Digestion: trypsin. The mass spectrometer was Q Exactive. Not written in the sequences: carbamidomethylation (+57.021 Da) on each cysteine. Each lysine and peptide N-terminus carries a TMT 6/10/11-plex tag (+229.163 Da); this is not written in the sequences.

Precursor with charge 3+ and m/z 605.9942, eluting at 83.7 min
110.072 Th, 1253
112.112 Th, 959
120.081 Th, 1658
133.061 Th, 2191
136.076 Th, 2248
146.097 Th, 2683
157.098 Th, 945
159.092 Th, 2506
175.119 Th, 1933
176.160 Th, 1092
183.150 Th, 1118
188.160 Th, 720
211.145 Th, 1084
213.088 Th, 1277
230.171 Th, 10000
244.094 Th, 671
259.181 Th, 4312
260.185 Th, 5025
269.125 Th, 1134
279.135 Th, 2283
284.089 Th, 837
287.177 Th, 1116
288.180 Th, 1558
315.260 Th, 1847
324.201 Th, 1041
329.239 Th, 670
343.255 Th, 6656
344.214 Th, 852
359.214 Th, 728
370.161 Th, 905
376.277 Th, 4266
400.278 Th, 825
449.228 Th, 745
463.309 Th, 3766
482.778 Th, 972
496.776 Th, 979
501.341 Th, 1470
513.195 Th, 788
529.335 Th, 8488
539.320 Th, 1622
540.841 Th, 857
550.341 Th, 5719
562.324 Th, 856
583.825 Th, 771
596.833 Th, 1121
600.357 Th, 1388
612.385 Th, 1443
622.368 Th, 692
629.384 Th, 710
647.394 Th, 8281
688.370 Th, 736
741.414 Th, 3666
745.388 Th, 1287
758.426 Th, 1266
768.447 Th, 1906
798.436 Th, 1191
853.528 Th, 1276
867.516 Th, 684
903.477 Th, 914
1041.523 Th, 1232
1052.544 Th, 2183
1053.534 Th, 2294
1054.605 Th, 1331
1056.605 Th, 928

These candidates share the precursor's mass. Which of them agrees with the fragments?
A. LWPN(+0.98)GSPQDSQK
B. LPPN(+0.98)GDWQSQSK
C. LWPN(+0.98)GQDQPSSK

C
Totals of matched b and y ions: 5 for A, 4 for B and 10 for C.

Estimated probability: 0.98
Fragment ions: immonium W = 159.092 | int(PN(+0.98)) = 213.088 | cleaved tag = 230.171 | int(QD) = 244.094 | a1 = 315.260 | y4^2 = 324.201 | b1 = 343.255 | y1 = 376.277 | y2 = 463.309 | a2 = 501.341 | int(PN(+0.98)GQD) = 513.195 | b2 = 529.335 | y3 = 550.341 | y4-H2O = 629.384 | y4 = 647.394 | b4 = 741.414 | y5-NH3 = 758.426 | b5 = 798.436 | b7 = 1041.523